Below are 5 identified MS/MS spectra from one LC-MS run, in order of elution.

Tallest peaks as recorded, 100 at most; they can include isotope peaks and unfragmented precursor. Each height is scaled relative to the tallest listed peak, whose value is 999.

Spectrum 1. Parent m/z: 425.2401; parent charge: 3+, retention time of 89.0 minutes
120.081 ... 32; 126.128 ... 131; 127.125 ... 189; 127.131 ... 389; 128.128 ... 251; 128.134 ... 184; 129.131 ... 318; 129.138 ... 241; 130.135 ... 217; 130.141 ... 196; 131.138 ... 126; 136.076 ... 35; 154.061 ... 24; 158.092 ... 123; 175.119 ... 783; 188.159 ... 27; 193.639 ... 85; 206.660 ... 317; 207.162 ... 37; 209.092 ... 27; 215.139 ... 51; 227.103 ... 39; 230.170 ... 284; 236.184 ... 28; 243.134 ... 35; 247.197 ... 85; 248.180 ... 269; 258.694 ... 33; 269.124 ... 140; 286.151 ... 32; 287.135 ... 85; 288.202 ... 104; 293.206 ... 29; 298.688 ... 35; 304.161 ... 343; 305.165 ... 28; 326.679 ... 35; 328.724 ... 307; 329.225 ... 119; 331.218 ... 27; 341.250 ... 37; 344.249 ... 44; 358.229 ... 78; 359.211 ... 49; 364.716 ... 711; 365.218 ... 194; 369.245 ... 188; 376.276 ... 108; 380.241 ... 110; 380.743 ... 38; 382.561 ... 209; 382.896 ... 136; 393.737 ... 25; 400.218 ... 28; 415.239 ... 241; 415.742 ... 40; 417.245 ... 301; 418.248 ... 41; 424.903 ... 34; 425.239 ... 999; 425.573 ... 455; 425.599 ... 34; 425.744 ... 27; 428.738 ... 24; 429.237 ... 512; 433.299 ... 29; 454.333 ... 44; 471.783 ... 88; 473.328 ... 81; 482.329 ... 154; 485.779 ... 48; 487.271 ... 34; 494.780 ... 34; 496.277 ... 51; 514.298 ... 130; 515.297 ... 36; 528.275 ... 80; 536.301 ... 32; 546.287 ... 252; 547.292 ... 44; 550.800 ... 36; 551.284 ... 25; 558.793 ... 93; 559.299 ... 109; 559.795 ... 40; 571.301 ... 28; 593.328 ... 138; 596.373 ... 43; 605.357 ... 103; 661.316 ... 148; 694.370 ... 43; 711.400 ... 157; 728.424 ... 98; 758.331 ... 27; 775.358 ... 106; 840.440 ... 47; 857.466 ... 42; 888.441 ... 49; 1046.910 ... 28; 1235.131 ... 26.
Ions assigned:
mz,ion
425.239,precursor+++
175.119,y1+
364.716,b4++
429.237,b5++
425.573,precursor+++ iso1
127.131,tag reporter
304.161,y2+
129.131,tag reporter
417.245,y3+
230.170,intact tag
546.287,y4+
128.128,tag reporter
129.138,tag reporter
130.135,tag reporter
130.141,tag reporter
365.218,b4++ iso1
127.125,tag reporter
128.134,tag reporter
711.400,b4-NH3+
482.329,b2-NH3+
661.316,y5+
126.128,tag reporter
131.138,tag reporter
158.092,y1-NH3+
775.358,y6+
728.424,b4+
193.639,b1++
287.135,y2-NH3+
528.275,y4-H2O+
215.139,int. EI-CO
888.441,y7+
485.779,b6++
840.440,b5-NH3+
547.292,y4+ iso1
596.373,b3-NH3+
857.466,b5+
418.248,y3+ iso1
298.688,b3-NH3++
243.134,int. EI
286.151,y2-H2O+
400.218,y3-NH3+
305.165,y2+ iso1
758.331,y6-NH3+
Proposed sequence: (tmt)-RINDEIER (very strong, 99%)

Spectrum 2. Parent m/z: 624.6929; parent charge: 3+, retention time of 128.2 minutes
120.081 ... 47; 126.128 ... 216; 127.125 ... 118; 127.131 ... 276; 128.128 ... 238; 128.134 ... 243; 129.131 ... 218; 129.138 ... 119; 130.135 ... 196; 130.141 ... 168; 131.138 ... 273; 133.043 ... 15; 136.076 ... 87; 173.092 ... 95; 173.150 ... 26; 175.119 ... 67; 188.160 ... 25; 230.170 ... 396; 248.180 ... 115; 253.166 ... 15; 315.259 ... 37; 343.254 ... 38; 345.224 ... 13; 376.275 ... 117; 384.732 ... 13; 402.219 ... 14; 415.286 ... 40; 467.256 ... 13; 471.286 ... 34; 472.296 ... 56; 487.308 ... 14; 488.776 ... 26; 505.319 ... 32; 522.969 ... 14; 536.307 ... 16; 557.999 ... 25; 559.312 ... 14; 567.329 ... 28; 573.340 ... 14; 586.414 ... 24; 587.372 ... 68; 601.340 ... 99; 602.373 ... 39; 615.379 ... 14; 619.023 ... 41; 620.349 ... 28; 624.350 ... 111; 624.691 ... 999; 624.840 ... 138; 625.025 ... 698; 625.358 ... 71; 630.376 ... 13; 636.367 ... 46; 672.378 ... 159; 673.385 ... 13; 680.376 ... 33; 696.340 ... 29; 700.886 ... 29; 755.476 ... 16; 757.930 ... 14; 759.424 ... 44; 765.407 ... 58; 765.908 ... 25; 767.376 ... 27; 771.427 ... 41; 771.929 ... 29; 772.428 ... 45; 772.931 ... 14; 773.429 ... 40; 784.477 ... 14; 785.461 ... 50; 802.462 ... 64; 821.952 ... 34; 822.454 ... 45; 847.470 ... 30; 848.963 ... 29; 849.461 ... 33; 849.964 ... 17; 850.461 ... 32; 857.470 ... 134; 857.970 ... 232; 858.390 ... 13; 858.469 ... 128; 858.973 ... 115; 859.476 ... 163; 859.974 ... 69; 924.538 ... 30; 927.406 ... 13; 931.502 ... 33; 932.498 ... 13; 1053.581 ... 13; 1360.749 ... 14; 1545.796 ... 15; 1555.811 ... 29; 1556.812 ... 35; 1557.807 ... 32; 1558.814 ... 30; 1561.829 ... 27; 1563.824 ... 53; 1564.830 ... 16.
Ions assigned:
mz,ion
624.691,precursor+++
625.025,precursor+++ iso1
230.170,intact tag
127.131,tag reporter
131.138,tag reporter
128.134,tag reporter
128.128,tag reporter
129.131,tag reporter
126.128,tag reporter
130.135,tag reporter
130.141,tag reporter
672.378,b4+
129.138,tag reporter
127.125,tag reporter
601.340,b3+
173.092,y2+
625.358,precursor+++ iso2
587.372,y4+
802.462,y6+
765.407,y12++
472.296,b2+
785.461,b5+
636.367,y10++
619.023,precursor-NH3+++
343.254,b1+
315.259,a1+
471.286,b6++
931.502,y7+
924.538,b6-NH3+
700.886,y11++
765.908,y12++ iso1
573.340,a3+
1053.581,b7-NH3+
932.498,y7+ iso1
673.385,b4+ iso1
630.376,int. SQGK(tmt)
Proposed sequence: (tmt)-LEEALRESQGK(tmt)PG (very strong, 99%)

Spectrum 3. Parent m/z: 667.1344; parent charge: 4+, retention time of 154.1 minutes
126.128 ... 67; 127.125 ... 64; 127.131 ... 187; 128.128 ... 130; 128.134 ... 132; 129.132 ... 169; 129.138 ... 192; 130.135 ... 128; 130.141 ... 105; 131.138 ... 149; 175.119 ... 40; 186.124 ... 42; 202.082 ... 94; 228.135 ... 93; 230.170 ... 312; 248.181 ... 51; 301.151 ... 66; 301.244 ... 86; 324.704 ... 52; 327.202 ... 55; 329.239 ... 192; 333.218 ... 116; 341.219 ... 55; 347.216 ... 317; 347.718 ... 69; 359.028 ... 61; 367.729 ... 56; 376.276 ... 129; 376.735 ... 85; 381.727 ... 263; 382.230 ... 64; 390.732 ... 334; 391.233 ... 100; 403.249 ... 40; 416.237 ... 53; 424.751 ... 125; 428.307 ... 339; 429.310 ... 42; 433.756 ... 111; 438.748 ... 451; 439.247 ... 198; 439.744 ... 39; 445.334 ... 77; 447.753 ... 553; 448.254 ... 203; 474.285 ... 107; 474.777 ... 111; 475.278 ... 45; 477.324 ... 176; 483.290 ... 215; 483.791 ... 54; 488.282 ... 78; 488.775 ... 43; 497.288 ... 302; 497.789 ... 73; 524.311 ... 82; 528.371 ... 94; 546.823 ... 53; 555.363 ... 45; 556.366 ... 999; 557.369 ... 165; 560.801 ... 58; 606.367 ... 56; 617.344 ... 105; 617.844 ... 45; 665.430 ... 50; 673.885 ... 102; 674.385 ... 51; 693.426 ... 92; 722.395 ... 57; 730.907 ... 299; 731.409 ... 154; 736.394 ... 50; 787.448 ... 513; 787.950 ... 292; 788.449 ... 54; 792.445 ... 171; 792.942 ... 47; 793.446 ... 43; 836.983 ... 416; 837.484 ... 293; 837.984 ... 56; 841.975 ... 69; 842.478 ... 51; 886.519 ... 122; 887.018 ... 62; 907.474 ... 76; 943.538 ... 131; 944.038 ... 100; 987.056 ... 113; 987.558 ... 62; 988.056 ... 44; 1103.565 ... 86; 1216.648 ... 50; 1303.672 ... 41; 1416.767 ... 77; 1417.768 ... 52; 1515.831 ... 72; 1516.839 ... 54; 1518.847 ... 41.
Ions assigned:
mz,ion
556.366,b3+
447.753,b6++
787.448,y11++
438.748,b6-H2O++
836.983,y12++
428.307,b2+
390.732,b5++
347.216,b4++
230.170,intact tag
497.288,b7++
730.907,y10++
837.484,y12++ iso1
787.950,y11++ iso1
381.727,b5-H2O++
448.254,b6++ iso1
439.247,b6-H2O++ iso1
129.138,tag reporter
329.239,b1+
127.131,tag reporter
477.324,y2+
792.445,y4+
129.132,tag reporter
557.369,b3+ iso1
731.409,y10++ iso1
131.138,tag reporter
128.134,tag reporter
943.538,y14++
128.128,tag reporter
376.276,y1+
130.135,tag reporter
886.519,y13++
987.056,y15++
130.141,tag reporter
617.344,y8++
673.885,y9++
391.233,b5++ iso1
944.038,y14++ iso1
202.082,int. SN
528.371,a3+
228.135,int. VQ
693.426,b4+
301.244,a1+
1103.565,y7-NH3+
488.282,b7-H2O++
907.474,y5+
497.789,b7++ iso1
347.718,b4++ iso1
126.128,tag reporter
301.151,int. SNV
382.230,b5-H2O++ iso1
127.125,tag reporter
887.018,y13++ iso1
987.558,y15++ iso1
560.801,y7++
722.395,y10-NH3++
606.367,y3+
837.984,y12++ iso2
327.202,int. VIN
341.219,int. INL
788.449,y11++ iso2
546.823,b8++
674.385,y9++ iso1
1216.648,y8-NH3+
665.430,a4+
617.844,y8++ iso1
988.056,y15++ iso2
488.775,b7-NH3++
793.446,y4+ iso1
429.310,b2+ iso1
Proposed sequence: (tmt)-VVQHSNVVINLIGRDWETK(tmt) (very strong, 99%)

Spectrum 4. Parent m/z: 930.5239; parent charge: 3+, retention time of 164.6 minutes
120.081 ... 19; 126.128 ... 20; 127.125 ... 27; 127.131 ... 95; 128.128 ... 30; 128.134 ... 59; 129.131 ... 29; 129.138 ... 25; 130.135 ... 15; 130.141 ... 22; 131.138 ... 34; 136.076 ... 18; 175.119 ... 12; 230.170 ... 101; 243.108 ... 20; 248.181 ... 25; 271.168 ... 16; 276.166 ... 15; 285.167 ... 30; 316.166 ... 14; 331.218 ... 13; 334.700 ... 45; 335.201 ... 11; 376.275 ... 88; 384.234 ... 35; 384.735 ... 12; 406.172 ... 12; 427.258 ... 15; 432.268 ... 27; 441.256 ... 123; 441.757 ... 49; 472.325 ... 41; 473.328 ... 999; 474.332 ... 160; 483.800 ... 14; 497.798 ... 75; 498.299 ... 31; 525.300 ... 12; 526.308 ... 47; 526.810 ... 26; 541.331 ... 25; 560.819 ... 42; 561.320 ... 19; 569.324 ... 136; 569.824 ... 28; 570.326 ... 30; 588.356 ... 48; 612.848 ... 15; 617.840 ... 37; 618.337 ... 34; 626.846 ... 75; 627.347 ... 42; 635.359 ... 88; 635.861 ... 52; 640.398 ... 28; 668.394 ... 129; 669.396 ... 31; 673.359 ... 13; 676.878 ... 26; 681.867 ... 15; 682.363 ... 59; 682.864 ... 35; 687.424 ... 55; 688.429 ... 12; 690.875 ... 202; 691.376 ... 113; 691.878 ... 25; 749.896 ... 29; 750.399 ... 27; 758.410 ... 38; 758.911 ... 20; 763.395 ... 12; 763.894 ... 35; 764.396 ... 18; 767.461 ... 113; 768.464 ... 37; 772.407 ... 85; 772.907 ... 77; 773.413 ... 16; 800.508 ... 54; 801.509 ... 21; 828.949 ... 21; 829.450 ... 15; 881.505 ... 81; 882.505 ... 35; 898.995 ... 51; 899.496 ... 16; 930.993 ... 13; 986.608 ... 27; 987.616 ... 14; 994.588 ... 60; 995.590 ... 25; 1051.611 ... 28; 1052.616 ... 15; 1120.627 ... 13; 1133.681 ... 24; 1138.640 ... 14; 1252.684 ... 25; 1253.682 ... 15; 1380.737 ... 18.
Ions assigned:
mz,ion
473.328,y2+
690.875,b11++
474.332,y2+ iso1
569.324,b3+
668.394,b4+
441.256,b6++
691.376,b11++ iso1
767.461,b5+
230.170,intact tag
127.131,tag reporter
376.275,y1+
772.407,b12++
881.505,b6+
772.907,b12++ iso1
626.846,b10++
497.798,b7++
994.588,b7+
128.134,tag reporter
682.363,b11-NH3++
687.424,y4+
800.508,y5+
441.757,b6++ iso1
588.356,y3+
526.308,b8++
334.700,b4++
627.347,b10++ iso1
560.819,b9-H2O++
768.464,b5+ iso1
617.840,b10-H2O++
682.864,b11-NH3++ iso1
882.505,b6+ iso1
384.234,b5++
763.894,b12-NH3++
131.138,tag reporter
618.337,b10-H2O++ iso1
669.396,b4+ iso1
498.299,b7++ iso1
128.128,tag reporter
570.326,b3+ iso1
285.167,b3++
129.131,tag reporter
640.398,a4+
1051.611,b8+
127.125,tag reporter
432.268,b2+
986.608,y7+
526.810,b8++ iso1
1252.684,b10+
129.138,tag reporter
995.590,b7+ iso1
541.331,a3+
691.878,b11++ iso2
1133.681,y8+
130.141,tag reporter
828.949,b13++
801.509,y5+ iso1
126.128,tag reporter
243.108,int. NQ
120.081,immonium F
561.320,b9-H2O++ iso1
1380.737,b11+
764.396,b12-NH3++ iso1
136.076,immonium Y
773.413,b12++ iso2
427.258,int. VIVD
681.867,b11-H2O++
1253.682,b10+ iso1
829.450,b13++ iso1
1052.616,b8+ iso1
130.135,tag reporter
987.616,y7+ iso1
1138.640,b9+
331.218,b1+
1120.627,b9-H2O+
406.172,int. NQY
688.429,y4+ iso1
763.395,b12-H2O++
384.735,b5++ iso1
335.201,b4++ iso1
Proposed sequence: (tmt)-TTHVVNLGSNQYLFSVIVDPK(tmt) (very strong, 99%)

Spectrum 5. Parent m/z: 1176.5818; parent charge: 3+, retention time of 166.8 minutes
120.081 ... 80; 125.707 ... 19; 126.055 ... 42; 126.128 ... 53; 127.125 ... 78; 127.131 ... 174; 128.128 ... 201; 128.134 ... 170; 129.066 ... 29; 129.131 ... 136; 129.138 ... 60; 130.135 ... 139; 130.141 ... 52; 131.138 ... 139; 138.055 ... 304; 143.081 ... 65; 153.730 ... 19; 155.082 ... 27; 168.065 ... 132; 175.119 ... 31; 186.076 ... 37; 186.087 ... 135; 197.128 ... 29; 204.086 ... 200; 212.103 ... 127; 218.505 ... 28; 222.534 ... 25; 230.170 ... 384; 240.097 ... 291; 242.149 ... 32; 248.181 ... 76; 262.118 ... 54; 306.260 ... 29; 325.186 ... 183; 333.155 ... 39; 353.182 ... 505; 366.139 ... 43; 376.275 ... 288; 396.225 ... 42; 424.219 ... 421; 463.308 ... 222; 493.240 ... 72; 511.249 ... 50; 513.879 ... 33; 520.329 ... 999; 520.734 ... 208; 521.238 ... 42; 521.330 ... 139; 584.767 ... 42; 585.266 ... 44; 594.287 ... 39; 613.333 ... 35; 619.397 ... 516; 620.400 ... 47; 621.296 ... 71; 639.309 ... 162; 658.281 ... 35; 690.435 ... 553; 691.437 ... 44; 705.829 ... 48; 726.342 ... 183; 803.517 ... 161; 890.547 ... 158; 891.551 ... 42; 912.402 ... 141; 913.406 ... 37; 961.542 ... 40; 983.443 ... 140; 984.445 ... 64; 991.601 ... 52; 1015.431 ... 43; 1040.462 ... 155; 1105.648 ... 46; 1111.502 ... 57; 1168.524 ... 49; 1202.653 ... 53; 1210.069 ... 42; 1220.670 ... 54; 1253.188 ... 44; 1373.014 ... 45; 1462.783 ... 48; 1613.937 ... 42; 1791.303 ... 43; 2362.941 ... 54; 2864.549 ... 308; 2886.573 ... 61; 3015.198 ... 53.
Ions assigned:
mz,ion
520.329,y3+
690.435,y5+
619.397,y4+
353.182,b3-CH4SO+
424.219,b4-CH4SO+
230.170,intact tag
240.097,b2-CH4SO+
376.275,y1+
463.308,y2+
128.128,tag reporter
726.342,b7-CH4SO+
127.131,tag reporter
128.134,tag reporter
639.309,b6-CH4SO+
803.517,y6+
890.547,y7+
1040.462,b11-CH4SO+
912.402,b9-CH4SO+
983.443,b10-CH4SO+
130.135,tag reporter
131.138,tag reporter
521.330,y3+ iso1
129.131,tag reporter
186.087,int. GAG
120.081,immonium F
127.125,tag reporter
984.445,b10-CH4SO+ iso1
129.138,tag reporter
1111.502,b12-CH4SO+
1220.670,y10+
126.128,tag reporter
1202.653,y10-H2O+
130.141,tag reporter
991.601,y8+
511.249,b5-CH4SO+
1168.524,b13-CH4SO+
1462.783,y12+
620.400,y4+ iso1
1105.648,y9+
691.437,y5+ iso1
891.551,y7+ iso1
333.155,int. FAN
913.406,b9-CH4SO+ iso1
Proposed sequence: (ac)-M(ox)NLASQSGEAGAGQLLFANFNQDNTSLAVGSK(tmt) (strong, 90%)

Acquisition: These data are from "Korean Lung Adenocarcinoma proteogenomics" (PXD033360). Sampled organism(s): Homo sapiens. Recorded for this sample: material: lung tissue; clinical group: never-smoker lung adenocarcinoma without EGFR or ALK alteration; extract: tryptic peptides, high-pH reversed-phase fraction, global proteome; fraction: 17. The proteins had been digested by trypsin. Instrument used: Q Exactive. Fragmentation used: HCD.